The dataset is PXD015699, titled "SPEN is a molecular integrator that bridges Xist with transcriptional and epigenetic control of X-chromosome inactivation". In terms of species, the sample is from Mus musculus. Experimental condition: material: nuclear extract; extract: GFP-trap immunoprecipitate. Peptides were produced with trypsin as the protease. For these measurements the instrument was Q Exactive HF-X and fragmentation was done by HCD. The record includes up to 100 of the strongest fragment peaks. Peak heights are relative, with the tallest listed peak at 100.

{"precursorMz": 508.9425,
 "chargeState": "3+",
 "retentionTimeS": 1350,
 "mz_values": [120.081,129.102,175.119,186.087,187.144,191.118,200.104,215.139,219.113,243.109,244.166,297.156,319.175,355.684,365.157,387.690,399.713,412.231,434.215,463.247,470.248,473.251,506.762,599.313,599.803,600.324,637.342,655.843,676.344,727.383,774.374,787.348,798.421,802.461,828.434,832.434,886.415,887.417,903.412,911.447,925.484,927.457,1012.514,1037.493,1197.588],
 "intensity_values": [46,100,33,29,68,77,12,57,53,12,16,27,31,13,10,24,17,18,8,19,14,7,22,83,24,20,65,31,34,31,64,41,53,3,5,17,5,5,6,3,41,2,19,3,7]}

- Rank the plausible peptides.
  ITIGQSPTEKGHTR
Est. probability: 99%
Other contenders: nothing close

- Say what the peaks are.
  187.14 is a2, 215.14 is b2, 925.48 is y8, 175.12 is y1, 727.38 is y6, 655.84 is y12^2+, 186.09 is int(GQ), 506.76 is y9^2+, 463.25 is y8^2+, 1012.51 is y9, 470.25 is y4, 355.68 is y6-NH3^2+, 1197.59 is y11, 828.43 is y7

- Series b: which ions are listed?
  b2.

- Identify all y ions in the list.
  y1, y4, y6, y7, y8, y9, y11 and y12.